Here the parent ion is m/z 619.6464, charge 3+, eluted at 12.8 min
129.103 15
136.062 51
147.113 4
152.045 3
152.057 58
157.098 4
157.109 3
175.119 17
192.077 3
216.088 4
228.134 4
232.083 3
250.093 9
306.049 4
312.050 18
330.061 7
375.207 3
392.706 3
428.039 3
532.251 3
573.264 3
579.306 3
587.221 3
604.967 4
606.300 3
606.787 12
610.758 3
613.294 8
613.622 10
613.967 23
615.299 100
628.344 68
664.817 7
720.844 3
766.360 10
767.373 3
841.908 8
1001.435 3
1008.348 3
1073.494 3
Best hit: RQEVDRTGATDPNLER - good, 90%
Mods: none
Chemical formula: C74H125N27O29
Monoisotopic mass: 1855.9137 Da
Share of listed intensity explained: 50%
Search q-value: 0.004
From protein: DUF2336 domain-containing protein (CCNA_00997, A0A0H3C584)
Location: 328-343
Taxon: Caulobacter vibrioides
Order taken from the database: R1-R6, T7-D11, P12-N13, L14-E15
Peaks accounted for:
- y1, 175.119
- y5, 628.344
- b6(2+), 392.706
- b11(2+), 615.299
- b13(2+), 720.844
- b15(2+), 841.908
- y1-H2O, 157.109
- b6-NH3, 767.373
- b11-H2O(2+), 606.300
- b11-NH3(2+), 606.787
- parent-NH3(3+), 613.967
- int NL, 228.134

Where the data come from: Sampled organism(s): Caulobacter vibrioides NA1000. Sample details: strain: NA1000; material: cells; genotype: wild type; time: exponential phase; medium: PYE; extract: SCX fraction, IMAC phosphopeptide enrichment. Proteolysis was carried out with trypsin. Mass spectrometer Q Exactive, fragmentation HCD.